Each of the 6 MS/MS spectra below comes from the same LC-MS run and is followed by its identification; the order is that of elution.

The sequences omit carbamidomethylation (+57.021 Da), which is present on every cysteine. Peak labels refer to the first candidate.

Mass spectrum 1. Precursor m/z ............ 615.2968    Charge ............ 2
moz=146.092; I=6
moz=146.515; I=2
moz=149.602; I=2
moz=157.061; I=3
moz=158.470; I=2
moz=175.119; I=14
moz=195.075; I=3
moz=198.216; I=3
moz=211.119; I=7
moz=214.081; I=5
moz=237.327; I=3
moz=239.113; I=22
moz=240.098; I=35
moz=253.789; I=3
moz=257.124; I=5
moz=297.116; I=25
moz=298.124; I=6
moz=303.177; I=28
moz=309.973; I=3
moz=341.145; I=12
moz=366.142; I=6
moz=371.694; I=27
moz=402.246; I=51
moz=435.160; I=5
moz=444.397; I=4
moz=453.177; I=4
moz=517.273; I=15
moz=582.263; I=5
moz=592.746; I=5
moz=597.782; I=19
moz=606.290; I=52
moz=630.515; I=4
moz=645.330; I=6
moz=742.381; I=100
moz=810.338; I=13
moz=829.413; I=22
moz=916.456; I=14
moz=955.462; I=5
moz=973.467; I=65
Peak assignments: 175.119 [y1 +R], 303.177 [y3 +GA], 402.246 [y4 +V], 517.273 [y5 +D], 645.330 [y6 +Q], 742.381 [y7 +P], 371.694 [y7++], 829.413 [y8 +S], 973.467 [y10 +GS], 257.124 [b2 +QQ], 955.462 [y10-H2O], 239.113 [b2-H2O], 240.098 [b2-NH3], 297.116 [b3-NH3], 810.338 [b8-H2O], 606.290 [precursor-H2O++], 341.145 [PQD internal]
Sequence: QQGSSPQDVGAR
Conf.: near certain
Runners-up: none
Precursor mass error: -0.5 ppm
Source protein: Xanthine dehydrogenase accessory protein XdhC (B9G79_06130, A0A1Z3ND86)
Species: Bdellovibrio bacteriovorus
Observed mass: 1228.579 Da

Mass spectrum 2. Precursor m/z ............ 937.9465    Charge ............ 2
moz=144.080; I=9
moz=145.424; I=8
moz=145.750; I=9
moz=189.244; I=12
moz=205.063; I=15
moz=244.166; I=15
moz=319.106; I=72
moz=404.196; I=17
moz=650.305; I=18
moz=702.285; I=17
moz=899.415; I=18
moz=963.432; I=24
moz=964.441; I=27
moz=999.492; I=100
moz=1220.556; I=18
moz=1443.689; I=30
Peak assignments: 244.166 [y2 +PK], 963.432 [y8], 1443.689 [y13], 205.063 [b2 +GM(ox)], 319.106 [b3 +N], 964.441 [y8 M+1]
Sequence: GM(ox)NLPGVNLPVDCM(ox)TPK
Conf.: very likely
Runners-up: none
Precursor mass error: +2.6 ppm
Source protein: Pyruvate kinase (B9G79_08650, A0A1Z3N867)
Species: Bdellovibrio bacteriovorus
Observed mass: 1873.878 Da

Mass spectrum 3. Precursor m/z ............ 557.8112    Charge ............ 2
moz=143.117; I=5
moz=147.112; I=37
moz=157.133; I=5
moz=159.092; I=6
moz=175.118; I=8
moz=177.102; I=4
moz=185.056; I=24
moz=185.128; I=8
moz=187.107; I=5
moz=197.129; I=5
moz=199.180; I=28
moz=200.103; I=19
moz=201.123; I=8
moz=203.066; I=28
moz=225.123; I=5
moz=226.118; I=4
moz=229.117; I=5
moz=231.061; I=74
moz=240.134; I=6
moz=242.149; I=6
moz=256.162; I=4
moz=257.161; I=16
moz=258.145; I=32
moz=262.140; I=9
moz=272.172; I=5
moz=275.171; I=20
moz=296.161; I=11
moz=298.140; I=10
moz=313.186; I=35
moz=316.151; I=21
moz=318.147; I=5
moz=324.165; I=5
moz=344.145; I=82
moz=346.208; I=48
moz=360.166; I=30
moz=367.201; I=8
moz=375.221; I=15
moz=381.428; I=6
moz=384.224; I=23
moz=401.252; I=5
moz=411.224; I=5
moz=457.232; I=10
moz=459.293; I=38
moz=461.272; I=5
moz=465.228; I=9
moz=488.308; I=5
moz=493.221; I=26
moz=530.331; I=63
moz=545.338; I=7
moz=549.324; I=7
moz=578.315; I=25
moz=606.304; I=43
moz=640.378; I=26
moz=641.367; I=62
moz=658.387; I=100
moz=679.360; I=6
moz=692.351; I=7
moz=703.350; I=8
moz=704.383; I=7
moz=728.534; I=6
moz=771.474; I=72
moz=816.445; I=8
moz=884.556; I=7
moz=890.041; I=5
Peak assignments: 147.112 [y1 +K], 275.171 [y2 +Q], 346.208 [y3 +A], 459.293 [y4 +L], 530.331 [y5 +A], 658.387 [y6 +Q], 771.474 [y7 +I], 884.556 [y8 +L], 231.061 [b2 +DD], 344.145 [b3 +L], 457.232 [b4 +I], 257.161 [y2-H2O], 258.145 [y2-NH3], 641.367 [y6-NH3], 203.066 [a2], 316.151 [a3], 157.133 [AL-CO internal], 185.128 [AL internal], 200.103 [QA internal], 201.123 [DL-CO internal], 229.117 [DL internal], 242.149 [IQ internal], 313.186 [IQA internal], 384.224 [QALA internal]
Sequence: DDLIQALAQK
Conf.: near certain
Runners-up: none
Precursor mass error: +4.4 ppm
Observed mass: 1113.608 Da

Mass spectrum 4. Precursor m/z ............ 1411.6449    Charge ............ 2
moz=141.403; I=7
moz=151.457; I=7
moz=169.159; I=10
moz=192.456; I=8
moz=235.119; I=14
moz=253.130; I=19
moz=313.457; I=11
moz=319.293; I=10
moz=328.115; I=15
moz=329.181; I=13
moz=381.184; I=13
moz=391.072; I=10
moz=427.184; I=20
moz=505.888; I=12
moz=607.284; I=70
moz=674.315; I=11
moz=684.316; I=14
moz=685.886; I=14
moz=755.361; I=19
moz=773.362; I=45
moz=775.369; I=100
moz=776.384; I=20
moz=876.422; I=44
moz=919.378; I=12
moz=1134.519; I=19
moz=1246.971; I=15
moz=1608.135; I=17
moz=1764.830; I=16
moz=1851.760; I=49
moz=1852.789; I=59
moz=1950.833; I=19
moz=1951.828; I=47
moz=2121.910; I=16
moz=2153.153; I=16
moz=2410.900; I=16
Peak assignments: 253.130 [y2 +PH], 381.184 [y4 +GA], 607.284 [y6 +PE], 775.369 [y8 +PA], 876.422 [y9 +T], 1134.519 [y11 +EE], 1851.760 [y18], 1950.833 [y19 +V], 773.362 [b8], 235.119 [y2-H2O], 328.115 [b3-H2O], 427.184 [b4-H2O], 684.316 [b7-H2O], 755.361 [b8-H2O], 329.181 [TGVA internal]
Sequence: DETVTGVAVVAEDETATEETPAPEGAPH
Conf.: very likely
Runners-up: none
Precursor mass error: -0.9 ppm
Source protein: DNA gyrase subunit A (gyrA, Q6MRR7)
Species: Bdellovibrio bacteriovorus
Observed mass: 2821.275 Da

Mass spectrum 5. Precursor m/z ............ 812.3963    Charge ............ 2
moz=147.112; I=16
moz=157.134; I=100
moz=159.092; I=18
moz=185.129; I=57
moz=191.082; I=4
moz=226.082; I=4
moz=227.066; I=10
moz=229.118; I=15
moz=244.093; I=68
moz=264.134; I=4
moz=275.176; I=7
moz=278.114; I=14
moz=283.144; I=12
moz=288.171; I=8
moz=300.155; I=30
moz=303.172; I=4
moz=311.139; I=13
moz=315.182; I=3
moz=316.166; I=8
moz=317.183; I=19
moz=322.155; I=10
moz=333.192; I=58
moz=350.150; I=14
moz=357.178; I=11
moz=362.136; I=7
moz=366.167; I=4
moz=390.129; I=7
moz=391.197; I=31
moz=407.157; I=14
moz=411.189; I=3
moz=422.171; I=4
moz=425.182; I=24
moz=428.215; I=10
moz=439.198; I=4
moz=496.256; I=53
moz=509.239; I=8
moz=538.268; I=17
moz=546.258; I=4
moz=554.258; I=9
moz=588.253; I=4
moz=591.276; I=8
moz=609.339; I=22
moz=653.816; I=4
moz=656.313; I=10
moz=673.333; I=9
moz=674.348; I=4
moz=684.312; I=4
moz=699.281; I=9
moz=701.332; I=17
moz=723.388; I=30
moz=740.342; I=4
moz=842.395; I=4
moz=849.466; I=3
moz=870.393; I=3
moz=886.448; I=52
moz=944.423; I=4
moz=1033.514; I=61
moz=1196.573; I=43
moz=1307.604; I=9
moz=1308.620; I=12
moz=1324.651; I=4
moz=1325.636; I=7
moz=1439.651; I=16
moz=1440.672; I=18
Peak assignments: 147.112 [y1 +K], 333.192 [y2 +W], 496.256 [y3 +Y], 609.339 [y4 +L], 723.388 [y5 +N], 886.448 [y6 +Y], 1033.514 [y7 +F], 1196.573 [y8 +Y], 1324.651 [y9 +Q], 1439.651 [y10 +D], 185.129 [b2 +AL], 300.155 [b3 +D], 428.215 [b4 +Q], 591.276 [b5 +Y], 315.182 [y2-H2O], 316.166 [y2-NH3], 1307.604 [y9-NH3], 411.189 [b4-NH3], 157.134 [a2], 229.118 [LD internal], 244.093 [DQ internal], 278.114 [YN internal], 283.144 [YF-CO internal], 311.139 [YF internal], 322.155 [YW-CO internal], 350.150 [YW internal], 357.178 [LDQ internal], 391.197 [YNL internal], 407.157 [DQY internal], 425.182 [FYN internal], 439.198 [QYF internal], 538.268 [FYNL internal], 554.258 [YNLY internal], 159.092 [imm W]
Sequence: ALDQYFYNLYWK
Conf.: near certain
Runners-up: none
Precursor mass error: +0.7 ppm
Observed mass: 1622.778 Da

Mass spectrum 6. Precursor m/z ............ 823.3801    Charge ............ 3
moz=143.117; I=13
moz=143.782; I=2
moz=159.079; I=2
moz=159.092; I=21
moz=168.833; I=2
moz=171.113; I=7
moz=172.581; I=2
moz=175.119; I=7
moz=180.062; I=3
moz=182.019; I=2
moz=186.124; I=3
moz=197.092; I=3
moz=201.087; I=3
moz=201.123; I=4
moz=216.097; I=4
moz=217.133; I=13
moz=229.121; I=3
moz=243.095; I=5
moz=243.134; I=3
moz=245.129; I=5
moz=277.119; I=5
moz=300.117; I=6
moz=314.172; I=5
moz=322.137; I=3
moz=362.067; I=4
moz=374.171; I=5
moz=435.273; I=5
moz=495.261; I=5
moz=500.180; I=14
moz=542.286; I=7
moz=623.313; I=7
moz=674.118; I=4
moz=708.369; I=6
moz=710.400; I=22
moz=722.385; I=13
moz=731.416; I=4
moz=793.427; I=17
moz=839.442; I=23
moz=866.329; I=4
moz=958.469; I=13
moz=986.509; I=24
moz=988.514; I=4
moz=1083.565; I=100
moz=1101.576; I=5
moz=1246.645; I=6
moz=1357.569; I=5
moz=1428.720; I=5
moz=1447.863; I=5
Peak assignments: 175.119 [y1 +R], 435.273 [y3 +FL], 710.400 [y5 +FQ], 839.442 [y6 +E], 986.509 [y7 +F], 1083.565 [y8 +P], 542.286 [y8++], 171.113 [b2 +AV], 143.117 [a2], 201.123 [VT internal], 217.133 [PF-CO internal], 245.129 [PF internal], 277.119 [FE internal], 374.171 [PFE internal], 159.092 [imm W]
Sequence: AVTSSDGMTADWYPFEFQFLR
Conf.: very likely
Runners-up: none
Precursor mass error: +1.2 ppm
Source protein: GMP synthase [glutamine-hydrolyzing] (guaA, Q6MLD2)
Species: Bdellovibrio bacteriovorus
Observed mass: 2467.118 Da

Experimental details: Sample details: organism: Bdellovibrio bacteriovorus; material: cells; extract: whole cell extract; method: Q Exactive, HCD, 120 min gradient. Protein cleavage by trypsin. The technique used to fragment the peptides was HCD.